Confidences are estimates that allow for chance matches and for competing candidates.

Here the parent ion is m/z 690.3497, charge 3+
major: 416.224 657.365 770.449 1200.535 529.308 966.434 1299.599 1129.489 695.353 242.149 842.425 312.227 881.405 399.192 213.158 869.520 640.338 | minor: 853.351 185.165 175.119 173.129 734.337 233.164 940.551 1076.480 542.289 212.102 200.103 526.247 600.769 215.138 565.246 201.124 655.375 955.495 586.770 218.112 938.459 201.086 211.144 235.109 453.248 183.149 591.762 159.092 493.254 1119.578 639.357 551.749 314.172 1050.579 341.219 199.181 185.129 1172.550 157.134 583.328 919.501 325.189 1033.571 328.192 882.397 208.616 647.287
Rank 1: SIGMHPDDIYAVIQIPGSR, 99%
Modified residues: none
Molecular formula: C91H145N25O28S
Monoisotopic mass: 2068.0412 Da
Precursor mass error: -6.7 ppm
Bond coverage: 11 of 18
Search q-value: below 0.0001
Precursor neutral mass: 2068.027 Da
Order not shown by the fragments: S1-I2, G3-H5, P6-D8, P16-S18
Peaks accounted for:
- 175.119: y1
- 416.224: y4
- 208.616: y4^2
- 529.308: y5
- 657.365: y6
- 770.449: y7
- 869.520: y8
- 940.551: y9
- 201.124: b2
- 526.247: b5
- 853.351: b8
- 966.434: b9
- 1129.489: b10
- 565.246: b10^2
- 1200.535: b11
- 600.769: b11^2
- 1299.599: b12
- 399.192: y4-NH3
- 200.103: y4-NH3^2
- 639.357: y6-H2O
- 640.338: y6-NH3
- 591.762: b11-H2O^2
- 173.129: a2
- 183.149: internal IP-CO
- 185.165: internal VI-CO
- 211.144: internal IP
- 213.158: internal VI
- 235.109: internal YA
- 242.149: internal IQ
- 341.219: internal VIQ

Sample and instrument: The biological material was derived from Cricetulus griseus. Conditions of this sample: strain: CHO-K1 (monoclonal antibody producing); material: cells; medium: SFM-II; treatment: temperature shift to 31 °C. Proteolysis: trypsin. Which instrument and fragmentation? Orbitrap Eclipse and HCD.